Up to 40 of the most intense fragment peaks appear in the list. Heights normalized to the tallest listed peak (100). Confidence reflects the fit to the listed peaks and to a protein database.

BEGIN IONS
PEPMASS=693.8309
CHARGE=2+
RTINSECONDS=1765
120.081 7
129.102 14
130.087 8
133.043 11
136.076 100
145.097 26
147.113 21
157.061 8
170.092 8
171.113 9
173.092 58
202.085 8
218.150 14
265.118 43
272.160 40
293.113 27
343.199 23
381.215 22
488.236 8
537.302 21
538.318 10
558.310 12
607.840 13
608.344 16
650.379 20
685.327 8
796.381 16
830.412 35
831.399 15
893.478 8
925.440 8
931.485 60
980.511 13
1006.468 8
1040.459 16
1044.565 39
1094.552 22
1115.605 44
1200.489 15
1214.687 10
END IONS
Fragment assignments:
147.113 y1 +K
218.150 y2 +A
381.215 y3 +Y
537.302 y5 +GV
650.379 y6 +I
893.478 y8 +NE
980.511 y9 +S
1094.552 y10 +N
293.113 b2 +YE
1006.468 b9
129.102 y1-H2O
130.087 y1-NH3
265.118 a2
685.327 parent-NH3^2
136.076 imm. Y
Rank 1: YENSNEIGVYAK
Probability: 99%
Monoisotopic mass: 1385.6463 Da | Explained intensity: 41% | Cleavages seen: 8 of 11 | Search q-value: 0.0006 | Stretches of unproven order: Y1-E2, N5-E6, G8-V9

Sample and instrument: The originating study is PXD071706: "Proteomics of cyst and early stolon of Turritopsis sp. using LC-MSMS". The sample: organism: Turritopsis sp; material: early stolon; treatment: mechanical injury. The digesting enzyme was trypsin. Recorded with HCD fragmentation (instrument: LTQ Orbitrap).